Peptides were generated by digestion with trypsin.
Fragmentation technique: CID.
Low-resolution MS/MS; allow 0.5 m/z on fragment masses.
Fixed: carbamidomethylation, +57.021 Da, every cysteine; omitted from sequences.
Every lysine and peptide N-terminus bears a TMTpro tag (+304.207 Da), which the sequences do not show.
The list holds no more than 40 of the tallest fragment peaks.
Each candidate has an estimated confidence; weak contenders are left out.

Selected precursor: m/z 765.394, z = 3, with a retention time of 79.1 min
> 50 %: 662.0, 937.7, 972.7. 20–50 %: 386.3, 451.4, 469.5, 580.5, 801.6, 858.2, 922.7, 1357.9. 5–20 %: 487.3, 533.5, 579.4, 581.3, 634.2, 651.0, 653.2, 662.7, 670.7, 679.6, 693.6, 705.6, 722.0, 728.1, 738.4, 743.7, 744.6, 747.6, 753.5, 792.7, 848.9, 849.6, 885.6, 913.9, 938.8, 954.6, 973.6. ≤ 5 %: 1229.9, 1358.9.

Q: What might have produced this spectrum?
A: DSSGSFSPCQPFLEK
ID confidence: high

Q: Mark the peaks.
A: 451.4 (y1), 469.5 (y5++), 533.5 (y6++), 580.5 (y2), 653.2 (y8-H2O++), 662.0 (y8++), 670.7 (b10-H2O++), 679.6 (b10++), 693.6 (y3), 705.6 (y9++), 728.1 (b11++), 738.4 (b5), 792.7 (b12-H2O++), 801.6 (b12++), 858.2 (b13++), 885.6 (b6), 922.7 (b14++), 937.7 (y5), 938.8 (y5 isotope), 954.6 (b7-H2O), 972.7 (b7), 973.6 (b7 isotope), 1357.9 (b10), 1358.9 (b10 isotope)

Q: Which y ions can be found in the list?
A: y1, y2, y3, y5, y6, y8 and y9.

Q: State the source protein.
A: Uncharacterized protein C15orf39 (C15orf39, Q6ZRI6), residues 202 to 216.